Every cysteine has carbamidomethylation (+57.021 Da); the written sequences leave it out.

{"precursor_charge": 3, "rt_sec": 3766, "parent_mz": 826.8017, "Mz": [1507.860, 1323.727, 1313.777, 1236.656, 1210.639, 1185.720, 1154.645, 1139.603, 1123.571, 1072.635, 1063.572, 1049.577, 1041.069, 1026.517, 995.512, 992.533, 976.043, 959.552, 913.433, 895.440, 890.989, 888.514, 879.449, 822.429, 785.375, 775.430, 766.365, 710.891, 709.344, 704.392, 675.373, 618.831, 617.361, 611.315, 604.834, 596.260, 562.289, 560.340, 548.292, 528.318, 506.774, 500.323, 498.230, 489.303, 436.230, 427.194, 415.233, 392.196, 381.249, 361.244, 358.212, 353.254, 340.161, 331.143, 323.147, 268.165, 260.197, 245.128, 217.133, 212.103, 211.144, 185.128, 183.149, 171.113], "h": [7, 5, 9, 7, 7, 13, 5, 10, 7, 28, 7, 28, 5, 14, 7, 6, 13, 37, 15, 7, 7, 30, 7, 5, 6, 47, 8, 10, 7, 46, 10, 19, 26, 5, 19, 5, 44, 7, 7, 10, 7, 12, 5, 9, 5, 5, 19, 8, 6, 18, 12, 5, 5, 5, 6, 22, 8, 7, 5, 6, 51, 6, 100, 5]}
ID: GLPIFGICLGHQILALASGAQTIK, very high, 99%
Modifications: only the fixed ones
Monoisotopic mass: 2477.3828 Da
Matched intensity: 68%
Bonds covered: 18 of 23
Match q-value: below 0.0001
Labelled peaks: [(183.149, "internal-LP-CO"), (211.144, "internal-LP"), (775.430, "y8"), (704.392, "y7"), (959.552, "y10"), (888.514, "y9"), (1049.577, "y20²⁺"), (1072.635, "y11"), (617.361, "y6"), (268.165, "b3"), (415.233, "internal-PIFG"), (361.244, "y3"), (1185.720, "y12"), (976.043, "y19²⁺"), (358.212, "internal-PIF"), (500.323, "a5"), (528.318, "b5"), (1313.777, "y13"), (489.303, "y4"), (260.197, "y2"), (1507.860, "y15"), (890.989, "y17²⁺"), (560.340, "y5"), (381.249, "b4"), (185.128, "internal-LA"), (323.147, "internal-GHQ"), (331.143, "internal-GIC"), (171.113, "b2"), (436.230, "internal-LGHQ"), (1041.069, "y20-NH3²⁺"), (353.254, "a4"), (1154.645, "y22²⁺")]

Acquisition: In terms of species, the sample is from Aliivibrio salmonicida LFI1238. Recorded for this sample: strain: LFI1238; medium: minimal medium with 1% beta-chitin as sole carbon source; time: mid-exponential phase. Enzyme: trypsin. Instrument: Q Exactive (fragmentation by HCD).